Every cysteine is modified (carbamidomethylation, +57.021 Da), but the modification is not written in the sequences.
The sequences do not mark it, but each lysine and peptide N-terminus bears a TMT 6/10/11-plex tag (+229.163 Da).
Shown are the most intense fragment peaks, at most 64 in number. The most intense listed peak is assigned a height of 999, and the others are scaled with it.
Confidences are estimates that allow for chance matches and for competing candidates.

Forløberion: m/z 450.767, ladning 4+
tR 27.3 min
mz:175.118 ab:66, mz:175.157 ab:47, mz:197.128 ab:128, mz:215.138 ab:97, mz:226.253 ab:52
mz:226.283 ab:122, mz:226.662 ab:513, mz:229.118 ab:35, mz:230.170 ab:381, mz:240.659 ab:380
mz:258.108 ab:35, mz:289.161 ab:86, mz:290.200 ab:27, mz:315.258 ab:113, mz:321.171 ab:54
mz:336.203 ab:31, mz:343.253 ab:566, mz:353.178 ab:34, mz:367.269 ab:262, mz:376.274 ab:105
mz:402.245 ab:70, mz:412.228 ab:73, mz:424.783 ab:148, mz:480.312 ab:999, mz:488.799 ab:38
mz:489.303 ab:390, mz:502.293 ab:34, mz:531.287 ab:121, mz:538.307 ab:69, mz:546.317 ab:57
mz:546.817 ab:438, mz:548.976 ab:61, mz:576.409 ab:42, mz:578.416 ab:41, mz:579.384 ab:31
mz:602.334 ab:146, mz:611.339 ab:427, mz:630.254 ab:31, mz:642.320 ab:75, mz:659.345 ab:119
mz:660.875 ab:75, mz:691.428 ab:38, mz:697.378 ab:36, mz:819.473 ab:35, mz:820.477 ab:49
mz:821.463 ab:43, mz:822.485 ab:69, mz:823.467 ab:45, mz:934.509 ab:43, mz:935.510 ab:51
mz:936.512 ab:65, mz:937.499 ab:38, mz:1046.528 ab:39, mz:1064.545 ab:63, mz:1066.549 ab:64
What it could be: {"LHVEN(deam)EDKK": 0.99}
Modifications: deamidation on N5
Elemental formula: C71[13C]12H137N16[15N]3O24
Monoisotopic mass: 1799.0397 Da
Share of listed intensity explained: 64%
Bonds covered: 8 of 8
Protein match: Coatomer subunit delta (ARCN1, P48444)
Precursor neutral mass: 1799.039 Da
Order taken from the database: none
Assigned peaks:
mz:175.118 ab:66 "unknown", mz:175.157 ab:47 "unknown", mz:197.128 ab:128 "unknown", mz:215.138 ab:97 "unknown", mz:226.253 ab:52 "unknown"
mz:226.283 ab:122 "unknown", mz:226.662 ab:513 "unknown", mz:229.118 ab:35 "internal VE", mz:230.170 ab:381 "intact tag", mz:240.659 ab:380 "b2++"
mz:258.108 ab:35 "unknown", mz:289.161 ab:86 "unknown", mz:290.200 ab:27 "unknown", mz:315.258 ab:113 "a1", mz:321.171 ab:54 "unknown"
mz:336.203 ab:31 "unknown", mz:343.253 ab:566 "b1", mz:353.178 ab:34 "unknown", mz:367.269 ab:262 "y2++", mz:376.274 ab:105 "y1"
mz:402.245 ab:70 "unknown", mz:412.228 ab:73 "b5++", mz:424.783 ab:148 "y3++", mz:480.312 ab:999 "b2", mz:488.799 ab:38 "unknown"
mz:489.303 ab:390 "y4++", mz:502.293 ab:34 "unknown", mz:531.287 ab:121 "unknown", mz:538.307 ab:69 "y5-NH3++", mz:546.317 ab:57 "unknown"
mz:546.817 ab:438 "y5++", mz:548.976 ab:61 "unknown", mz:576.409 ab:42 "unknown", mz:578.416 ab:41 "unknown", mz:579.384 ab:31 "b3"
mz:602.334 ab:146 "y6-H2O++", mz:611.339 ab:427 "y6++", mz:630.254 ab:31 "unknown", mz:642.320 ab:75 "unknown", mz:659.345 ab:119 "unknown"
mz:660.875 ab:75 "y7++", mz:691.428 ab:38 "unknown", mz:697.378 ab:36 "unknown", mz:819.473 ab:35 "unknown", mz:820.477 ab:49 "unknown"
mz:821.463 ab:43 "unknown", mz:822.485 ab:69 "unknown", mz:823.467 ab:45 "unknown", mz:934.509 ab:43 "unknown", mz:935.510 ab:51 "unknown"
mz:936.512 ab:65 "unknown", mz:937.499 ab:38 "unknown", mz:1046.528 ab:39 "unknown", mz:1064.545 ab:63 "unknown", mz:1066.549 ab:64 "unknown"

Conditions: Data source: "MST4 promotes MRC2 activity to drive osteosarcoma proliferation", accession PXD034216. Origin (species): Homo sapiens. enzyme=trypsin. How were the spectra acquired? On Orbitrap Fusion, using HCD.